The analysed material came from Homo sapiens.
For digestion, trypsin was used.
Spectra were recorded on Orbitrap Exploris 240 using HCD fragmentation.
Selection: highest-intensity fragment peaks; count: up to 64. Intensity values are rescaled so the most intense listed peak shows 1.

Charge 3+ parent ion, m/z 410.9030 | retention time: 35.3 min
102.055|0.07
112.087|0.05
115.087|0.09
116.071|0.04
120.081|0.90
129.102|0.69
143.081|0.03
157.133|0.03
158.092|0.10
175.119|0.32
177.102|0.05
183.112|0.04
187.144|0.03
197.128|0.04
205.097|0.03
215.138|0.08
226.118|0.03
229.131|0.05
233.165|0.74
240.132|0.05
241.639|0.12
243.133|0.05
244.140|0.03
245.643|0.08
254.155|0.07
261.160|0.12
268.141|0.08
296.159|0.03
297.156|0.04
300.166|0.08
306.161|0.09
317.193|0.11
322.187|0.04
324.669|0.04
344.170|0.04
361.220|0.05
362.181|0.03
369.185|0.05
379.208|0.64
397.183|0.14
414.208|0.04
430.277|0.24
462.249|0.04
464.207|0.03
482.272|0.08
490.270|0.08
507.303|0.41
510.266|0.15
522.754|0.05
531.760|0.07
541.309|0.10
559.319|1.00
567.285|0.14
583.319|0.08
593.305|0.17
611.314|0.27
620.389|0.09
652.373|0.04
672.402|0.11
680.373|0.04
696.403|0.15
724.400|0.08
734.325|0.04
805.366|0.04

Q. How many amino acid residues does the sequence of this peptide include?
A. It contains 10 residues.

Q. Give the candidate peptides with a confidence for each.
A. [-17.0265]-QREITLKGFR, confident, 99%

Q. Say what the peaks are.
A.
102.055  immonium E
112.087  immonium R-NH3
120.081  immonium F
158.092  y1-NH3
175.119  y1
177.102  int(GF-CO)
187.144  int(IT-CO)
197.128  int(IT-H2O)
205.097  int(GF)
215.138  int(IT)
243.133  int(EI)
245.643  y4-NH3²⁺
254.155  y4²⁺
268.141  b2
297.156  b5-H2O²⁺
306.161  b5²⁺
322.187  y2
361.220  y6²⁺
362.181  y3-NH3
369.185  a3
379.208  y3
397.183  b3
482.272  a4
507.303  y4
510.266  b4
583.319  a5
593.305  b5-H2O
611.314  b5
620.389  y5
696.403  a6
724.400  b6

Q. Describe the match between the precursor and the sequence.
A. The theoretical m/z is 410.9033, which gives an error of -0.7 ppm.

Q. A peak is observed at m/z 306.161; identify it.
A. The peak at m/z 306.161 is the ion b5²⁺, which here means the first 5 residues (QREIT), charge 2+.